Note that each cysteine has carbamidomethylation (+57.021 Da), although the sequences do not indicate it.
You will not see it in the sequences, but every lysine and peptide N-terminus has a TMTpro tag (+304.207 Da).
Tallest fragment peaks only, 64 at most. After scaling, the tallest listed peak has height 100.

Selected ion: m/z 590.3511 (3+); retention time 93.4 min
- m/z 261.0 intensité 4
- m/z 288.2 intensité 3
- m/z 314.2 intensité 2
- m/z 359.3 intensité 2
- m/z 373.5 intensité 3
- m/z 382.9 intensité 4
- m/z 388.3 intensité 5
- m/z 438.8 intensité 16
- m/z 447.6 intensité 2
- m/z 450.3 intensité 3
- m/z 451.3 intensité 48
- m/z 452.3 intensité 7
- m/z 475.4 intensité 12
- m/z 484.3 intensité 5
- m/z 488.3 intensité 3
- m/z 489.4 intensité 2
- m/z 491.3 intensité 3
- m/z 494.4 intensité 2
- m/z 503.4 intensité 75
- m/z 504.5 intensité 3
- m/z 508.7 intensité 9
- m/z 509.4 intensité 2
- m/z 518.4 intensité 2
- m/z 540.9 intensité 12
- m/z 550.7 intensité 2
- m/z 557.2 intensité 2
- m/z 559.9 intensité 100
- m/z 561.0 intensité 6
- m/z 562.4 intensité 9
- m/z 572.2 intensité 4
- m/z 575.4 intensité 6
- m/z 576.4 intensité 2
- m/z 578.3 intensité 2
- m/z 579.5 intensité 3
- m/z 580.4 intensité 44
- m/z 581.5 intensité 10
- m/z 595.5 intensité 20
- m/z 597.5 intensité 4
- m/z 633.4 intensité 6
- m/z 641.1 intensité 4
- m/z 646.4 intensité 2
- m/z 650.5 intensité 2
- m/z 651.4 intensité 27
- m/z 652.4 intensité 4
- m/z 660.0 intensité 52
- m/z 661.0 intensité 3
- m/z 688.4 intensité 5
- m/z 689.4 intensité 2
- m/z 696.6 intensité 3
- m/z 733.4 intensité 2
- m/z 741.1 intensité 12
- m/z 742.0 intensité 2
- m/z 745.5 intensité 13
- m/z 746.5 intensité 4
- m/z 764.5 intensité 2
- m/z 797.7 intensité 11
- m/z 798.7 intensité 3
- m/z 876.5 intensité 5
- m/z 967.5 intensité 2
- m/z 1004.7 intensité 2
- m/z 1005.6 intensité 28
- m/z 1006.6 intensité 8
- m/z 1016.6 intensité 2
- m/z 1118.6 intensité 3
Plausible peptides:
#1 LLDVMELAEK: almost certain
Mods: only the fixed ones; Formula: C67[13C]14H139N13[15N]4O23S; Precursor error: +0.7 ppm; Share of listed intensity explained: 72%; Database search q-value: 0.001; Protein match: Dystonin (DST, Q03001); Protein positions: 6153-6162; Organism: Homo sapiens; Neutral mass: 1768.031 Da
Identified fragments:
- m/z 261.0 intensité 4 = ?
- m/z 288.2 intensité 3 = ?
- m/z 314.2 intensité 2 = ?
- m/z 359.3 intensité 2 = ?
- m/z 373.5 intensité 3 = ?
- m/z 382.9 intensité 4 = y4(2+)
- m/z 388.3 intensité 5 = ?
- m/z 438.8 intensité 16 = ?
- m/z 447.6 intensité 2 = ?
- m/z 450.3 intensité 3 = ?
- m/z 451.3 intensité 48 = y1
- m/z 452.3 intensité 7 = y1 M+1
- m/z 475.4 intensité 12 = ?
- m/z 484.3 intensité 5 = ?
- m/z 488.3 intensité 3 = ?
- m/z 489.4 intensité 2 = ?
- m/z 491.3 intensité 3 = ?
- m/z 494.4 intensité 2 = ?
- m/z 503.4 intensité 75 = a2 or b6(2+)
- m/z 504.5 intensité 3 = ?
- m/z 508.7 intensité 9 = ?
- m/z 509.4 intensité 2 = ?
- m/z 518.4 intensité 2 = ?
- m/z 540.9 intensité 12 = ?
- m/z 550.7 intensité 2 = ?
- m/z 557.2 intensité 2 = ?
- m/z 559.9 intensité 100 = b7(2+)
- m/z 561.0 intensité 6 = ?
- m/z 562.4 intensité 9 = y7(2+) or y2-H2O
- m/z 572.2 intensité 4 = ?
- m/z 575.4 intensité 6 = ?
- m/z 576.4 intensité 2 = ?
- m/z 578.3 intensité 2 = ?
- m/z 579.5 intensité 3 = ?
- m/z 580.4 intensité 44 = y2
- m/z 581.5 intensité 10 = y2 M+1
- m/z 595.5 intensité 20 = b8(2+)
- m/z 597.5 intensité 4 = ?
- m/z 633.4 intensité 6 = y3-H2O
- m/z 641.1 intensité 4 = ?
- m/z 646.4 intensité 2 = b3
- m/z 650.5 intensité 2 = ?
- m/z 651.4 intensité 27 = y3
- m/z 652.4 intensité 4 = y3 M+1
- m/z 660.0 intensité 52 = b9(2+)
- m/z 661.0 intensité 3 = ?
- m/z 688.4 intensité 5 = ?
- m/z 689.4 intensité 2 = ?
- m/z 696.6 intensité 3 = ?
- m/z 733.4 intensité 2 = ?
- m/z 741.1 intensité 12 = ?
- m/z 742.0 intensité 2 = ?
- m/z 745.5 intensité 13 = b4
- m/z 746.5 intensité 4 = ?
- m/z 764.5 intensité 2 = y4
- m/z 797.7 intensité 11 = ?
- m/z 798.7 intensité 3 = ?
- m/z 876.5 intensité 5 = b5
- m/z 967.5 intensité 2 = ?
- m/z 1004.7 intensité 2 = ?
- m/z 1005.6 intensité 28 = b6
- m/z 1006.6 intensité 8 = b6 M+1
- m/z 1016.6 intensité 2 = ?
- m/z 1118.6 intensité 3 = b7

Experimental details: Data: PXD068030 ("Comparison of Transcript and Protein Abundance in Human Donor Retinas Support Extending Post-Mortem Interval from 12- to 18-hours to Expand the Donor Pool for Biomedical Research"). The sample was prepared from Homo sapiens. Experimental condition: material: retina (macular punch inferior to fovea); mixed in multiplex: post-mortem interval 12 h and 18 h, 7 donors; fraction: high pH fraction 30% acetonitrile. The protein sample was treated with trypsin for digestion. MS instrument: Orbitrap Eclipse | fragmentation: CID. Low-resolution MS/MS; allow 0.5 m/z on fragment masses.